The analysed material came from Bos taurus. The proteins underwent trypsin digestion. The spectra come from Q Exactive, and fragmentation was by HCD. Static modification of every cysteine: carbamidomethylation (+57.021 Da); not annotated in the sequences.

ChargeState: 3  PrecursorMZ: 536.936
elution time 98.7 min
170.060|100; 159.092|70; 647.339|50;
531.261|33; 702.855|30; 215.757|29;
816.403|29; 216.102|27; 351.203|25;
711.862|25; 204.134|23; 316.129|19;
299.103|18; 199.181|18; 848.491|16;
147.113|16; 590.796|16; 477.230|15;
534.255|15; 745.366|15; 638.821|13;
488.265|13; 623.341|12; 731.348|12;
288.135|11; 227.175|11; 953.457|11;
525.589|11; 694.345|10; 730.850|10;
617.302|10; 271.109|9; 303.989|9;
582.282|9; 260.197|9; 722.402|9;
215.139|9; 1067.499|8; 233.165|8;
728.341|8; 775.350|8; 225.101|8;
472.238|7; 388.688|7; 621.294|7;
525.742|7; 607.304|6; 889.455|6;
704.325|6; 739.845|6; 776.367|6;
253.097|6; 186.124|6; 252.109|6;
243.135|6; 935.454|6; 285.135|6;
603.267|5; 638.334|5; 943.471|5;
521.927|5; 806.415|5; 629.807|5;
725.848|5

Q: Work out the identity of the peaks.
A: {"y1": 147.113, "y2": 204.134, "y3": 351.203, "y4": 488.265, "y5": 617.302, "y6": 745.366, "y7": 816.403, "y8": 953.457, "y8²⁺": 477.230, "y9": 1067.499, "y9²⁺": 534.255, "y10²⁺": 590.796, "y11²⁺": 647.339, "y12²⁺": 711.862, "b2": 316.129, "b10²⁺": 629.807, "y2-H2O": 186.124, "y6-NH3": 728.341, "y8-H2O": 935.454, "y9-NH3²⁺": 525.742, "y10-NH3²⁺": 582.282, "y11-NH3²⁺": 638.821, "y12-H2O²⁺": 702.855, "b5-H2O": 638.334, "b6-NH3": 776.367, "b6-NH3²⁺": 388.688, "b10-NH3²⁺": 621.294, "a2": 288.135, "precursor-NH3³⁺": 531.261, "int(LL-CO)": 199.181, "int(EL-CO)": 215.139, "int(LL)": 227.175, "int(EL)": 243.135, "int(NH)": 252.109, "int(HF)": 285.135, "imm. W": 159.092}

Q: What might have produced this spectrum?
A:
  WELLNHAQEHFGK [almost certain]

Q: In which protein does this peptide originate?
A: Serotransferrin (TF, Q29443), residues 287 to 299.

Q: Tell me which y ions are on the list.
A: y1, y2, y3, y4, y5, y6, y7, y8, y9, y10, y11 and y12.